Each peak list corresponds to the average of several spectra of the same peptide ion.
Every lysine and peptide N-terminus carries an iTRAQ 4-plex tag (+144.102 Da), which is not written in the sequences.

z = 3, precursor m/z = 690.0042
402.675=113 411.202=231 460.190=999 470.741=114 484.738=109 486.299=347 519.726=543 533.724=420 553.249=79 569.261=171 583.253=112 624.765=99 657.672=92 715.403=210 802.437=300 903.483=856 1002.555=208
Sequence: S(ph)IQHNDFVTSTQPLTR
Match confidence: confident, 99%
Alternatives: none found
PTMs: phosphorylation on S1; Calculated monoisotopic mass: 2066.9908 Da; Matched intensity: 80%; Bonds covered: 8 of 15; Stretches of unproven order: S1-Q3, H4-N5, T11-Q12, P13-R16
Explained peaks: 460.19 = b6^2+ | 903.48 = y8 | 533.72 = b7^2+ | 486.30 = y4 | 802.44 = y7 | 411.20 = b6-H3PO4^2+ | 715.40 = y6 | 1002.56 = y9 | 402.68 = b5^2+ | 583.25 = b8^2+ | 484.74 = b7-H3PO4^2+ | 553.25 = b3

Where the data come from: The sample was sourced from Plasmodium falciparum. Fragmentation mode: HCD.